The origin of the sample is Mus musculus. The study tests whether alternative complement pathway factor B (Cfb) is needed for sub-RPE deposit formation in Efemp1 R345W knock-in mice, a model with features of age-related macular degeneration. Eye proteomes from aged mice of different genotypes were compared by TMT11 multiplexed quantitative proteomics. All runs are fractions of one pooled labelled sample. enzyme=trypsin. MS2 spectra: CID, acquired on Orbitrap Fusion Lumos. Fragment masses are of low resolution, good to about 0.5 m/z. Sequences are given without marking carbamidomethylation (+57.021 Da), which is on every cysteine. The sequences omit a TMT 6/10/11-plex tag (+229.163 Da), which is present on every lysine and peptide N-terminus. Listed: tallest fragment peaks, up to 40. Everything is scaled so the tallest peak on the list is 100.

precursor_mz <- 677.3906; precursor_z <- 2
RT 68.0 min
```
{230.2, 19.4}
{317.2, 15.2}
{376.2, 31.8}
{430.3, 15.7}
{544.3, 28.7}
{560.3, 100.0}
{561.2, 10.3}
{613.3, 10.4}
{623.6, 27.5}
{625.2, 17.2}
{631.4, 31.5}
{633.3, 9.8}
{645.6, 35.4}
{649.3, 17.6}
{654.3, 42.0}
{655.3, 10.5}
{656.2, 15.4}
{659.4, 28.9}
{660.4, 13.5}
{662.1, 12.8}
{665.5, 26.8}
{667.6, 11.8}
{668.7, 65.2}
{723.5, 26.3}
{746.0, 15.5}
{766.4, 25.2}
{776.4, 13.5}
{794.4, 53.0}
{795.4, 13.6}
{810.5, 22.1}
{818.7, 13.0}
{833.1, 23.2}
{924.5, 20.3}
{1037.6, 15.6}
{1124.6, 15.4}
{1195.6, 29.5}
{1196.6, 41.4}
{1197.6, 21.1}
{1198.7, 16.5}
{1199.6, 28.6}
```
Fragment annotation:
m/z 317.2: b1
m/z 376.2: y1
m/z 430.3: b2
m/z 544.3: b3
m/z 560.3: y3
m/z 561.2: y3+i
m/z 613.3: b4-H2O
m/z 631.4: b4
m/z 668.7: parent-H2O^2
m/z 723.5: y4
m/z 766.4: a5
m/z 776.4: b5-H2O
m/z 794.4: b5
m/z 795.4: b5+i
m/z 810.5: y5
m/z 924.5: y6
m/z 1037.6: y7
Best candidate: SLNSYPSK
Confidence: 99%
Other contenders: none in contention
Modified residues: only the fixed ones
Precursor error: -2.9 ppm
Explained intensity: 50%
Protein match: Collagen alpha-3(VI) chain (Col6a3, E9PWQ3)
Protein positions: 294-301
Species: Mus musculus